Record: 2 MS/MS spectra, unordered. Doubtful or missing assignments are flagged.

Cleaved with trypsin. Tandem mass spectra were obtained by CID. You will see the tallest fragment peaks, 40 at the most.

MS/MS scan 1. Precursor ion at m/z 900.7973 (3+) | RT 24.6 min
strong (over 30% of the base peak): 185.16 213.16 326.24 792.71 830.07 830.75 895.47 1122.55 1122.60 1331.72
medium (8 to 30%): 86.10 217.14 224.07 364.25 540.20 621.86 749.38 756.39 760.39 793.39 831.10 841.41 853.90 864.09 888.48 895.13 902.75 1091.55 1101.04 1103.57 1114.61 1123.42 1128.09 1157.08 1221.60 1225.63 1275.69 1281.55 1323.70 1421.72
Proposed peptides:
* IVLMPVHTDADIDKIQLEIQAGSR plus a calcium ion in place of two protons (+37.947 Da), site not determined 40%
Fragment ions: y20²⁺ 1122.55, b2 213.16, b3 326.24, a2 185.16, y22³⁺ 830.07, y10 1114.61, y7 760.39, y11²⁺ 621.86, imm. L/I 86.10, b15-H2O²⁺ 841.41

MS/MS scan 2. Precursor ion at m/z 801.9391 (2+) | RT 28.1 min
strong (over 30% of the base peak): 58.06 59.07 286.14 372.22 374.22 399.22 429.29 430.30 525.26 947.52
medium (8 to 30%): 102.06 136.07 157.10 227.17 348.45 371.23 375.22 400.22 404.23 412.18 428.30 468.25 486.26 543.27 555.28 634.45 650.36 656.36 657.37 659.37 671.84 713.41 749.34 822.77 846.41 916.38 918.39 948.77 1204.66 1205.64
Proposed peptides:
* (+43.01)-LEISGLPENAYLLK 40%
Fragment ions: b5-H2O 525.26, b2 286.14, b3 399.22, y8 947.52, b5 543.27, y12²⁺ 659.37, a3 371.23, y11 1204.66, imm. Y 136.07, b1 157.10, b4 486.26, imm. E 102.06, b6 656.36, y12-H2O²⁺ 650.36, b4-H2O 468.25, int. PENA 412.18, int. LL 227.17